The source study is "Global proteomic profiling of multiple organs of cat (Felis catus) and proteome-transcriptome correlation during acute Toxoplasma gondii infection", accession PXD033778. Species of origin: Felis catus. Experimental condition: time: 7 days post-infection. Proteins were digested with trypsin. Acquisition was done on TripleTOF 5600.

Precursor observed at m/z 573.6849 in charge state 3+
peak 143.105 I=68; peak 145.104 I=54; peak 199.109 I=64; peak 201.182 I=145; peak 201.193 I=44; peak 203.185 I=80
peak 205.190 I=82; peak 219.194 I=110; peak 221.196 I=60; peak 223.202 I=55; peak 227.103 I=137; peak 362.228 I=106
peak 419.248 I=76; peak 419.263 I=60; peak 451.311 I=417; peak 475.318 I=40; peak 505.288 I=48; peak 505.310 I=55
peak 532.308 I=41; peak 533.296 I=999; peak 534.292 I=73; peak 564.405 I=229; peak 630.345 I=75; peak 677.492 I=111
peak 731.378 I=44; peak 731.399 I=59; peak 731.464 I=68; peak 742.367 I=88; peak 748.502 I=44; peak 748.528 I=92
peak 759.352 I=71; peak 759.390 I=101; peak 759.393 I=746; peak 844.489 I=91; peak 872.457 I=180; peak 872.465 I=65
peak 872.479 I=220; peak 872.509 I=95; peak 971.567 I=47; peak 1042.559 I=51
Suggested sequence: (itraq8)-GGNPELVALIK(itraq8) [almost certain]
Modifications: an iTRAQ 8-plex tag on the N-terminus and an iTRAQ 8-plex tag on K11
Molecular formula: C64[13C]14H135N19[15N]2O21
Theoretical neutral mass: 1718.0552 Da
Error: -13.0 ppm
Explained intensity: 67%
Measured neutral mass: 1718.033 Da
Peak assignments: y1 at 451.311, y2 at 564.405, y3 at 677.492, y4 at 748.528, b1 at 362.228, b2 at 419.263, b3 at 533.296, b4 at 630.345, b5 at 759.393, b6 at 872.479, b5-NH3 at 742.367, a3 at 505.310, a5 at 731.399, a6 at 844.489, internal-PE-CO at 199.109, internal-PE at 227.103